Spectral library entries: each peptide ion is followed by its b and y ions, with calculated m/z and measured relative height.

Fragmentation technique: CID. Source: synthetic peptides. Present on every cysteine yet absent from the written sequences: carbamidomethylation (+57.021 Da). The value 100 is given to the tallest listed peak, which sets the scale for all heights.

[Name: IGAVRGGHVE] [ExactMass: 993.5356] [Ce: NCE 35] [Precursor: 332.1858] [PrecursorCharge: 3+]
#	mz	Abundance	assignment
1	441.209	100	y4
2	424.248	2	b9++
3	412.722	17	y8++
4	377.204	1	y7++
5	374.714	4	b8++
6	247.129	2	y2
7	171.113	2	b2
8	148.060	1	y1
//

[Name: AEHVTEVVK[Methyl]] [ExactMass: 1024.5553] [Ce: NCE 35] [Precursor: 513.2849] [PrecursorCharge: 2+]
#	mz	Abundance	assignment
1	865.441	3	b8
2	825.483	8	y7
3	766.373	2	b7
4	688.424	26	y6
5	667.305	2	b6
6	589.356	29	y5
7	538.262	1	b5
8	488.308	3	y4
9	477.766	4	y8++
10	437.214	8	b4
11	413.245	100	y7++
12	359.265	4	y3
13	338.146	13	b3
14	260.197	1	y2
15	201.087	1	b2
16	161.128	1	y1
//

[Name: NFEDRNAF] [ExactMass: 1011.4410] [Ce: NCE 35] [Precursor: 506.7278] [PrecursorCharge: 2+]
#	mz	Abundance	assignment
1	898.405	2	y7
2	847.369	46	b7
3	776.332	8	b6
4	751.337	100	y6
5	662.289	4	b5
6	622.294	30	y5
7	449.706	18	y7++
8	424.188	79	b7++
9	391.161	21	b3
10	388.670	8	b6++
11	376.172	1	y6++
12	351.166	3	y3
13	331.648	1	b5++
14	311.651	1	y5++
15	262.119	40	b2
16	254.137	2	y4++
17	237.123	7	y2
18	166.086	32	y1
//